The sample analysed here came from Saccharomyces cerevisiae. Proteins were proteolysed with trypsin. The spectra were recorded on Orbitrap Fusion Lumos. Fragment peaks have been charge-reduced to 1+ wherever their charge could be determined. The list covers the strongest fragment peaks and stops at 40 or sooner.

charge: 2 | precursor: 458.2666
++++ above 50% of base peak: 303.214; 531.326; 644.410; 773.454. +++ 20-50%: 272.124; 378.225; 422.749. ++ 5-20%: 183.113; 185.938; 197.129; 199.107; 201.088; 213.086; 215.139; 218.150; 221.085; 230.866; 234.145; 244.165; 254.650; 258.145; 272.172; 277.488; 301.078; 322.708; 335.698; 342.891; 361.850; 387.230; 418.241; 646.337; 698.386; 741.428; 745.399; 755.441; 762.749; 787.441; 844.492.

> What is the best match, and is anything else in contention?
1. AAELLDKR (confidence 0.99)

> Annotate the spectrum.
{"internal-AE": 201.088, "b(3)": 272.124, "y(2)": 303.214, "y(5) 2+": 322.708, "y(6)-H2O 2+": 378.225, "y(6) 2+": 387.230, "y(3)": 418.241, "y(7) 2+": 422.749, "y(4)": 531.326, "y(5)": 644.410, "y(6)-H2O": 755.441, "y(6)": 773.454, "y(7)": 844.492}

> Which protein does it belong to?
Exosome complex exonuclease DIS3 (DIS3, Q08162), residues 441 to 448.

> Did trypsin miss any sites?
Uncut after K7; total 1.